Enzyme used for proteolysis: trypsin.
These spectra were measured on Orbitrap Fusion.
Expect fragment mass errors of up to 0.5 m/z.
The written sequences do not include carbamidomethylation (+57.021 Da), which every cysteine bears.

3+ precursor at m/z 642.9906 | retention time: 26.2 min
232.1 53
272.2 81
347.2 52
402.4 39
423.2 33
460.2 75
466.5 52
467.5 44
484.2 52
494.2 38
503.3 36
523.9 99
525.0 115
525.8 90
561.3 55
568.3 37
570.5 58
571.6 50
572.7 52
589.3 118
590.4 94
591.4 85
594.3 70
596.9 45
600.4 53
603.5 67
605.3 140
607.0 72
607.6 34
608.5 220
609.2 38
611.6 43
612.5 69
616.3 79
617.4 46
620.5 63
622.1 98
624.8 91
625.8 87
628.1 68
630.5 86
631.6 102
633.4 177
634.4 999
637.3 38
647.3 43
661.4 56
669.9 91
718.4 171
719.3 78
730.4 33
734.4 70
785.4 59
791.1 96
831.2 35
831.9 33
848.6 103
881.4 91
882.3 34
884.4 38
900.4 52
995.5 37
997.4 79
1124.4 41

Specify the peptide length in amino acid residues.
Its length is 16 residues.

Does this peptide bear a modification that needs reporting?
No modifications to list.

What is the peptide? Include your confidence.
HKPVIEVENYEEIDGR [firm]

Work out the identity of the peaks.
232.1 -> y2, 347.2 -> y3, 460.2 -> y4, 523.9 -> b9++, 589.3 -> y5, 605.3 -> b10++, 612.5 -> y10++, 669.9 -> b11++, 718.4 -> y6, 719.3 -> y6 iso1, 734.4 -> b12++, 791.1 -> b13++, 848.6 -> b14++, 881.4 -> y7, 882.3 -> y7 iso1, 995.5 -> y8, 1124.4 -> y9

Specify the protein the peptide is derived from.
DUF6530 family protein (B2M23_02425, A0AAC9QRP4), residues 9 to 24; it is shared, with other genes numbering 1.

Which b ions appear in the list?
b9, b10, b11, b12, b13 and b14.

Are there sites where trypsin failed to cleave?
Zero.